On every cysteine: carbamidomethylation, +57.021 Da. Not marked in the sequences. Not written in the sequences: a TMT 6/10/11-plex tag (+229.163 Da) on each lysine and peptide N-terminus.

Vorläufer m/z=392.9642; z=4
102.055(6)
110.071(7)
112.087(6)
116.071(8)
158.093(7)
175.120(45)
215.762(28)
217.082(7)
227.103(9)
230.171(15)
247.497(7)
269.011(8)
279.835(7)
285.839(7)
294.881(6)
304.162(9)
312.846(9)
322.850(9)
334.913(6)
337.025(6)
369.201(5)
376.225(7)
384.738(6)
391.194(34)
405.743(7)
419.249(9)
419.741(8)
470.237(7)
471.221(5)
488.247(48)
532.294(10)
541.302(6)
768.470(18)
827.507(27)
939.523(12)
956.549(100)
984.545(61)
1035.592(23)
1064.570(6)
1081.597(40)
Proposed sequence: RRPESEPPSER
P(correct): 0.99
PTMs: only the fixed ones | Precursor error: +0.5 ppm | Share of listed intensity explained: 73% | Bond coverage: 7 of 10 | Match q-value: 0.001 | Order not shown by the fragments: R1-E4
Identified fragments: 102.055: Imm-E, 112.087: Imm-R-NH3, 158.093: y1-NH3, 175.120: y1, 217.082: int. ES, 227.103: int. PE, 230.171: intact tag, 285.839: b5^3+, 304.162: y2, 376.225: b4-NH3^2+, 384.738: b4^2+, 391.194: y3, 419.249: b5-H2O^2+, 419.741: b5-NH3^2+, 470.237: y4-H2O, 471.221: y4-NH3, 488.247: y4, 532.294: b7-H2O^2+, 541.302: b7^2+, 768.470: b4, 956.549: a6, 984.545: b6, 1064.570: b7-NH3, 1081.597: b7

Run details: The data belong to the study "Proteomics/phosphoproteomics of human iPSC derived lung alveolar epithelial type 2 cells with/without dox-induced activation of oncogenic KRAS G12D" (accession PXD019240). Species: Homo sapiens. Human iPSC-derived alveolar epithelial type 2 cells (iAEC2s) engineered with a doxycycline-inducible oncogenic KRAS G12D cassette were used to model the earliest events of lung adenocarcinoma initiation. Dox-exposed and vehicle-exposed cells were compared by TMT-labelled deep proteomics and phosphoproteomics; all eight samples were pooled in one TMT set, so every run holds both conditions. Recorded for this sample: strain: iPSC line with NKX2-1 GFP and SFTPC tdTomato reporters; material: iPSC-derived alveolar epithelial type 2 cells; genotype: doxycycline-inducible KRAS G12D in AAVS1; extract: whole proteome; tmt mix: doxycycline vs vehicle. The digest was prepared with trypsin. The peptides were measured on Q Exactive HF-X. Fragments with a clear isotope pattern were recalculated as singly charged ions.